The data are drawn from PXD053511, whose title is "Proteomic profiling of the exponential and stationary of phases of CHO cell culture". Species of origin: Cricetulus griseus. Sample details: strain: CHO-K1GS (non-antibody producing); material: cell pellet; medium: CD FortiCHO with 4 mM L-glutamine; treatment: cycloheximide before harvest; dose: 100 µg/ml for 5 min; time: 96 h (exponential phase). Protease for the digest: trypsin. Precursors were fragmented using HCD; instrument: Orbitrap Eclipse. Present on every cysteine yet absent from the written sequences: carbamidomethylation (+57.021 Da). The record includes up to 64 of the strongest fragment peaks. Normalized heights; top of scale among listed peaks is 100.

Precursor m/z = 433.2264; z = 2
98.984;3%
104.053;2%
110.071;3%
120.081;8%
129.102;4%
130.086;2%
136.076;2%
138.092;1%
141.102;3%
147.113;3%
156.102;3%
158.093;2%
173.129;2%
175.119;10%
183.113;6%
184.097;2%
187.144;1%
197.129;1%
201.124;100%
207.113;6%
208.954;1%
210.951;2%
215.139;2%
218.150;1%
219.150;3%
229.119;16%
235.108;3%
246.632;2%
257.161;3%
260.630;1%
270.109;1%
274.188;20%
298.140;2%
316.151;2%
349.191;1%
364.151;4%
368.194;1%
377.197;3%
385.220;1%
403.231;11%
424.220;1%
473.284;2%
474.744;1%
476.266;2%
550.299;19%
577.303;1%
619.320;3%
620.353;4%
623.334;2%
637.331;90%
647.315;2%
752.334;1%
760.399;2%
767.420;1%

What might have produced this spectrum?
DLSFEVR 0.99

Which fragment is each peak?
120.081 is F immonium, 158.093 is y1-NH3, 175.119 is y1, 201.124 is a2, 207.113 is internal SF-CO, 229.119 is b2, 235.108 is internal SF, 257.161 is y2-NH3, 274.188 is y2, 298.140 is b3-H2O, 316.151 is b3, 364.151 is internal SFE, 385.220 is y3-H2O, 403.231 is y3, 424.220 is precursor-H2O^2, 550.299 is y4, 619.320 is y5-H2O, 637.331 is y5

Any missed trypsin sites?
None were missed.

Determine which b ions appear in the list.
b2 and b3.

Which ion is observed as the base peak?
The peak at m/z 201.124 is a2: the first 2 residues (DL), charge 1+, minus CO.

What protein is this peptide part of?
ATP-binding cassette sub-family D member 3 (Abcd3, A0A8C2MV85), residues 458 to 464 (other genes whose proteins hold it: 1).